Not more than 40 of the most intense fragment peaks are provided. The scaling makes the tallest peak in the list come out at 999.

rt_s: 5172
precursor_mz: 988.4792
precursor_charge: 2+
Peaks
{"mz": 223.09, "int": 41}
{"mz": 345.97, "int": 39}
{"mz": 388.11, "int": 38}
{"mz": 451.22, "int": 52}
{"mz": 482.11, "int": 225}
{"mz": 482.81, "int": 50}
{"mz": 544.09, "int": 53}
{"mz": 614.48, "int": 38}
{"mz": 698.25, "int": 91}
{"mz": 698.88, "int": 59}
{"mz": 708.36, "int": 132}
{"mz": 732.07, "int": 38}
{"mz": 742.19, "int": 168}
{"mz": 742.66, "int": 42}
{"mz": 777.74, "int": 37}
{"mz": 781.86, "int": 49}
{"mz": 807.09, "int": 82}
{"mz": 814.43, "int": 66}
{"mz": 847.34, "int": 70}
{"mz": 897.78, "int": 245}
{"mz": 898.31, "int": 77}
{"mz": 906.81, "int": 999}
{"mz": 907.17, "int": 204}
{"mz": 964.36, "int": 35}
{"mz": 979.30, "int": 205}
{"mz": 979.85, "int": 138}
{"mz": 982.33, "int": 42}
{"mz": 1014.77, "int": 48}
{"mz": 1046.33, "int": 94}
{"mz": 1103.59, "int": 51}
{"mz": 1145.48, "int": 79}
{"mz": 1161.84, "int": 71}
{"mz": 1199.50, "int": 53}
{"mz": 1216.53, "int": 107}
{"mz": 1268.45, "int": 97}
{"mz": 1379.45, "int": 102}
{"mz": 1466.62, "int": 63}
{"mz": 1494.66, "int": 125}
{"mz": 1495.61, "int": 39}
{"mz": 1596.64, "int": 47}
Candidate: YSIESYAVQARPEGSRY
How sure: 99%
Modifications: none
Chemical formula: C87H130N24O29
Monoisotopic mass: 1974.9436 Da
Precursor error: +0.1 ppm
Matched intensity: 69%
Residues the ladder does not order: S2-I3, Y6-A7, V8-R11, P12-E13, G14-Y17
What each peak is:
482.11: y4+
708.36: y6+
698.88: y12++
742.19: y13++
807.09: y14++
906.81: y16++
814.43: b7+
1268.45: b11+
1494.66: b13+
847.34: y7-NH3+
1046.33: y9-NH3+
1145.48: y10-NH3+
1216.53: y11-NH3+
1379.45: y12-NH3+
345.97: b3-H2O+
223.09: a2+
897.78: b16++ or y16-H2O++
979.30: precursor-H2O++
1495.61: b13+ iso1

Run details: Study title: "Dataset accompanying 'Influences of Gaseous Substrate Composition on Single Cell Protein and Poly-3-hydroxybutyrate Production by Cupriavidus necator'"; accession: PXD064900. organism=Cupriavidus necator H16. Cupriavidus necator was grown in bioreactors on different H2:CO2 gas ratios (1:1, 3:1, 8:1) to study single cell protein and PHB production. Cell pellets were sampled on days 0, 1 and 7 for label-free proteomics to compare protein expression across gas ratios and time. The sample: strain: H16 (ATCC 17699); material: cell pellet; medium: defined minimal medium DSM 55 modified. For digestion, trypsin was used. The experiment used Orbitrap Fusion Lumos as its mass spectrometer. Fragment m/z values are accurate only to about 0.5.